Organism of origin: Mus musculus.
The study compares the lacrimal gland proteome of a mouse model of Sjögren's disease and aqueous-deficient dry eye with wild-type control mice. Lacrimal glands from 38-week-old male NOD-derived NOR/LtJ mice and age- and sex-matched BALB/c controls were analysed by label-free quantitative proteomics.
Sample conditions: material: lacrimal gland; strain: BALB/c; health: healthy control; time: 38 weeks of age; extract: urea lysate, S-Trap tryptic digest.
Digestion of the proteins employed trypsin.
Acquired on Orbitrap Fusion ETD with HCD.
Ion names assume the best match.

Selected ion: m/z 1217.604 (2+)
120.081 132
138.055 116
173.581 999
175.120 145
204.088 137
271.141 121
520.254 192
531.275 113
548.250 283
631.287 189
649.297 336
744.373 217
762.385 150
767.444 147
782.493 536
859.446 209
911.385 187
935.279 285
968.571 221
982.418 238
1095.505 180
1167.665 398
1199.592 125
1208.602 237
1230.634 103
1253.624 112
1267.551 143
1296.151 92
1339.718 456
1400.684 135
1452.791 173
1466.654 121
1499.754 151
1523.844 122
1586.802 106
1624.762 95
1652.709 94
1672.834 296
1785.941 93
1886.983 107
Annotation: 175.120 is y_1 | 782.493 is y_7 | 968.571 is y_8 | 1167.665 is y_11 | 1339.718 is y_13 | 1452.791 is y_14 | 1523.844 is y_15 | 1672.834 is y_16 | 1785.941 is y_17 | 1886.983 is y_18 | 548.250 is b_5 | 649.297 is b_6 | 762.385 is b_7 | 911.385 is b_8 | 982.418 is b_9 | 1095.505 is b_10 | 1267.551 is b_12 | 1466.654 is b_15 | 1652.709 is b_16 | 631.287 is b_6-H2O | 744.373 is b_7-H2O | 520.254 is a_5 | 1208.602 is parent-H2O++
Proposed sequence: [-17.0265]-QIEGHTIC[+45.9877]ALGDGAAWPVQGLIR - 90%
Modifications: cyclisation to pyroglutamate on the N-terminus and methylthio (MMTS) blocking on C8 | Elemental formula: C107H168N30O31S2 | Calculated mass: 2433.1933 Da | Backbone bonds with an ion: 10 of 22 | Source protein: NADH dehydrogenase [ubiquinone] flavoprotein 1, mitochondrial (Ndufv1, Q91YT0) | Residues: 418-440 | Protein's organism: Mus musculus | Precursor neutral mass: 2433.193 Da | Order not shown by the fragments: Q1-H5, G11-D12, G13-A15, P17-I22